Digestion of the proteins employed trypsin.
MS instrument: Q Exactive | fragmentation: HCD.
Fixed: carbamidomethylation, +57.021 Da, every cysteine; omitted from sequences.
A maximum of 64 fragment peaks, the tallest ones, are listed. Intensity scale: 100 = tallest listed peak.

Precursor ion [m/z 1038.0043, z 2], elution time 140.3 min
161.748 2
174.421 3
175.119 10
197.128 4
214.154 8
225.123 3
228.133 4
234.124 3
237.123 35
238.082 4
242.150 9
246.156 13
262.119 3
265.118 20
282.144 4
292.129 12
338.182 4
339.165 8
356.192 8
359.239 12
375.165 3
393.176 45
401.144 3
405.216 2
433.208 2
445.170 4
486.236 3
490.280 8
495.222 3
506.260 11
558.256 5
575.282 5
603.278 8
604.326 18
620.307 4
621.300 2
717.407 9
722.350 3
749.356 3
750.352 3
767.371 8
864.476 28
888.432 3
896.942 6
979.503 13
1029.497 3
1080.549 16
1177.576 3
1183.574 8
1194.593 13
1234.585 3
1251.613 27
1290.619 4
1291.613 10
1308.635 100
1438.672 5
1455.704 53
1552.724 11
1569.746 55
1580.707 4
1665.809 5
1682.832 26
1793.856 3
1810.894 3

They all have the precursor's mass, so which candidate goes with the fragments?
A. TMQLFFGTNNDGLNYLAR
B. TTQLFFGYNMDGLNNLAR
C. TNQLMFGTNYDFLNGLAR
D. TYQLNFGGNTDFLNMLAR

D, peptide TYQLNFGGNTDFLNMLAR. Ion matches (b and y): 5 for A, 3 for B, 3 for C and 21 for D.

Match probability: 99%
Ion assignments: 175.119 y1 | 246.156 y2 | 359.239 y3 | 490.280 y4 | 604.326 y5 | 717.407 y6 | 864.476 y7 | 979.503 y8 | 1080.549 y9 | 1194.593 y10 | 1251.613 y11 | 1308.635 y12 | 1455.704 y13 | 1569.746 y14 | 1682.832 y15 | 1810.894 y16 | 265.118 b2 | 393.176 b3 | 506.260 b4 | 620.307 b5 | 767.371 b6 | 1177.576 y10-17 | 1234.585 y11-17 | 1290.619 y12-18 | 1291.613 y12-17 | 1438.672 y13-17 | 1552.724 y14-17 | 1665.809 y15-17 | 1793.856 y16-17 | 896.942 y16-18^2+ | 375.165 b3-18 | 603.278 b5-17 | 749.356 b6-18 | 750.352 b6-17 | 237.123 a2 | 1029.497 precursor-17^2+ | 214.154 int. QL-28 | 228.133 int. LN | 234.124 int. NF-28 | 242.150 int. QL | 262.119 int. NF | 292.129 int. YQ | 356.192 int. QLN | 405.216 int. YQL